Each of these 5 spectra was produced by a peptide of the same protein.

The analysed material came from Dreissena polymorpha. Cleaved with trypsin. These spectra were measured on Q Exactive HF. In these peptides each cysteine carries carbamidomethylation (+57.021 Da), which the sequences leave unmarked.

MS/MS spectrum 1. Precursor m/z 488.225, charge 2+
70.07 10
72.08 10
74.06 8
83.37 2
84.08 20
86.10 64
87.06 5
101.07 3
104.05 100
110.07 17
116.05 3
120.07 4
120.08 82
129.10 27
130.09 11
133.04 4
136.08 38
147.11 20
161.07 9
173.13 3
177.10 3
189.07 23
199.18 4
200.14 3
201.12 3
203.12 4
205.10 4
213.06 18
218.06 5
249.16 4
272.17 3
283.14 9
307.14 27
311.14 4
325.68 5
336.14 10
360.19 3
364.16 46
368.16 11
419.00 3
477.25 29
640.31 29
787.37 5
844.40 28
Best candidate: MGFYLGCK
Confidence in the match: confident
Peak identities:
84.08,Imm-K-17
86.10,Imm-L/I
104.05,Imm-M
120.08,Imm-F
129.10,y1-18
130.09,y1-17
133.04,Imm-C(cam)
136.08,Imm-Y
147.11,y1
161.07,a2
177.10,int GF-28
189.07,b2
205.10,int GF
218.06,int GC
283.14,int FY-28
307.14,y2
311.14,int FY
336.14,b3
364.16,y3
368.16,int GFY
477.25,y4
640.31,y5
787.37,y6
844.40,y7

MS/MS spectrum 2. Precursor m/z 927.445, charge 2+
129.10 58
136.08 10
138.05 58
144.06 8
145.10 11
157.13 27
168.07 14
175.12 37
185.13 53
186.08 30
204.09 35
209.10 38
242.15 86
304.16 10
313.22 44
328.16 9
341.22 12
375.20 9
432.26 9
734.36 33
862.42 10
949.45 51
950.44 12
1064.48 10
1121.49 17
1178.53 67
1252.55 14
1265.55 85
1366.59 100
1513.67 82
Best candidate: AIGVFTSGGDSQGMNSAVR
Confidence in the match: confident
Peak identities:
157.13,a2
175.12,y1
185.13,b2
242.15,b3
304.16,int GVF
313.22,a4
341.22,b4
432.26,y4
734.36,y7
862.42,y8
949.45,y9
1064.48,y10
1121.49,y11
1178.53,y12
1265.55,y13
1366.59,y14
1513.67,y15

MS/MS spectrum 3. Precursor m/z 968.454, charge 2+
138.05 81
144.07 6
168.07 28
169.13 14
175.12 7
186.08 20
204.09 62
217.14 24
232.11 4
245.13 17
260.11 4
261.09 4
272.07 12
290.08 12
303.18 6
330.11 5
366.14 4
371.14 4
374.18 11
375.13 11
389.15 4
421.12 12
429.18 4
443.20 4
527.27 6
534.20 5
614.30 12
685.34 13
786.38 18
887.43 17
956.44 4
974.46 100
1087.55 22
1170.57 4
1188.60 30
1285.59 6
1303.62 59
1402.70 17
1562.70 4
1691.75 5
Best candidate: IMECVDTISTTASSHQR
Confidence in the match: probable
Peak identities:
175.12,y1
217.14,a2
232.11,int CV-28
245.13,b2
260.11,int CV
261.09,int ME
272.07,int EC-18
290.08,int EC
303.18,y2
371.14,int ECV-18
374.18,b3
375.13,int CVD
389.15,int ECV
421.12,int MEC
527.27,y4
534.20,b4
614.30,y5
685.34,y6
786.38,y7
887.43,y8
974.46,y9
1087.55,y10
1188.60,y11
1303.62,y12
1402.70,y13
1691.75,y15

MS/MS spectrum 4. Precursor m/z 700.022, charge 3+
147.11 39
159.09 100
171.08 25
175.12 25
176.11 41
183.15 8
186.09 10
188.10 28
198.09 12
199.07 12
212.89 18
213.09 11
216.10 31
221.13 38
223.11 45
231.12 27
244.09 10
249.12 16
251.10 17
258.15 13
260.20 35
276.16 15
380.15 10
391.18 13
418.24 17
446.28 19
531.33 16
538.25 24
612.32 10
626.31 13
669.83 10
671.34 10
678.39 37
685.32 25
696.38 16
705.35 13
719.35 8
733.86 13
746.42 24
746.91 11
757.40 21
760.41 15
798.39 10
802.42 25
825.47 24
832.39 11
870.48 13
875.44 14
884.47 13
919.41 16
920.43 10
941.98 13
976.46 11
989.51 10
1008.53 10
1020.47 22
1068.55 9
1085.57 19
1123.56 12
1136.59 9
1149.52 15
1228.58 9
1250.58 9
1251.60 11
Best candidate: NTDFEHRLPLDQWWLK
Confidence in the match: confident
Peak identities:
147.11,y1
159.09,Imm-W
188.10,a2
198.09,b2-18
199.07,b2-17
216.10,b2
260.20,y2
446.28,y3
612.32,b10^2
669.83,b11^2
733.86,b12^2
746.42,y11^2
760.41,y5
802.42,y12-17^2
875.44,y6
884.47,y13^2
941.98,y14^2
1068.55,y8-17
1085.57,y8
Likely co-fragmented peptide: GKLCGGALLCDQFFITAAR/3 at m/z 700.02, with y1 175.12, y4 418.24, y6 678.39, y7 825.47, b9 870.48, y10 1228.58

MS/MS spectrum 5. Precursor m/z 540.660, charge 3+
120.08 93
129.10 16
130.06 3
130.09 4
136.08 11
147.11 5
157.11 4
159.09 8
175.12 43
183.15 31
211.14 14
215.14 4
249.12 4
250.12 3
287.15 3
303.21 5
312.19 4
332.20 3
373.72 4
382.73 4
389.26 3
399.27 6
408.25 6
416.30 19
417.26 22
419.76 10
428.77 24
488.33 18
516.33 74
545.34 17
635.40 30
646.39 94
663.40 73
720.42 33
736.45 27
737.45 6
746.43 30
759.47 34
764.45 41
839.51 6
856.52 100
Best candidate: RFLVFTPLTELKR
Confidence in the match: confident
Peak identities:
120.08,Imm-F
157.11,y1-18
175.12,y1
183.15,int PL-28
211.14,int PL
215.14,int LT
249.12,int FT
287.15,b2-17
303.21,y2
312.19,int TPL
332.20,b5^2
373.72,b6-18^2
382.73,b6^2
389.26,a3
399.27,y3-17
416.30,y3
417.26,b3
419.76,y7-18^2
428.77,y7^2
488.33,a4
516.33,b4
545.34,y4
635.40,a5
646.39,y5
663.40,b5
736.45,a6
746.43,b6-18
759.47,y6
764.45,b6
856.52,y7

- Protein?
  ATP-dependent 6-phosphofructokinase (DPMN_022614, A0A9D4NMT4).

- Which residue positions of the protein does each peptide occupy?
  AIGVFTSGGDSQGMNSAVR (33-51), MGFYLGCK (56-63), IMECVDTISTTASSHQR (201-217), RFLVFTPLTELKR (752-764), NTDFEHRLPLDQWWLK (765-780).

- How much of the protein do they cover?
  The sequence coverage is 73 of 813 residues, equal to 9%.